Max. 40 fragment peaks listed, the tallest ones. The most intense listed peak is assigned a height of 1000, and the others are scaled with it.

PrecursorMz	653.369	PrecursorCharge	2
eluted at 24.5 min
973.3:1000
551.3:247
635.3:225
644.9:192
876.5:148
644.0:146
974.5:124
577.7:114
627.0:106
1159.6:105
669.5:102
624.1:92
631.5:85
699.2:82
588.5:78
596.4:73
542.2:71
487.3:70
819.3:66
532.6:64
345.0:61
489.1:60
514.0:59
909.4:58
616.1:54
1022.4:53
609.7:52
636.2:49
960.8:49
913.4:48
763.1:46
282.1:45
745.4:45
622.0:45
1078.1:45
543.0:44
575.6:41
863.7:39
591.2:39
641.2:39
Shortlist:
1. FGKPIYLPNEK (99%)
PTMs: none; Monoisotopic mass: 1304.7129 Da; Cleavages seen: 5 of 10; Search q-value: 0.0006; Protein match: 1-acyl-sn-glycerol-3-phosphate acyltransferase (C8U37_10917, A0A2T5IKB8); Taxon: Trichococcus patagoniensis; Measured neutral mass: 1304.723 Da; Order taken from the database: F1-G2, I5-L7, P8-E10
Marked peaks:
551.3,y9++
745.4,y6-H2O+
819.3,b7+
876.5,y7+
973.3,y8+
1159.6,b10+

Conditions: The origin of the sample is Trichococcus patagoniensis. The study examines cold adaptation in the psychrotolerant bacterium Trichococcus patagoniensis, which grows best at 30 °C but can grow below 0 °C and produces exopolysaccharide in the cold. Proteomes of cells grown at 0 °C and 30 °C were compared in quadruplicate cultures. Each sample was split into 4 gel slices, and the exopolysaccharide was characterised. The protease here was trypsin. Precursors were fragmented using CID; instrument: LTQ Orbitrap. MS2 resolution: low (0.5 m/z tolerance).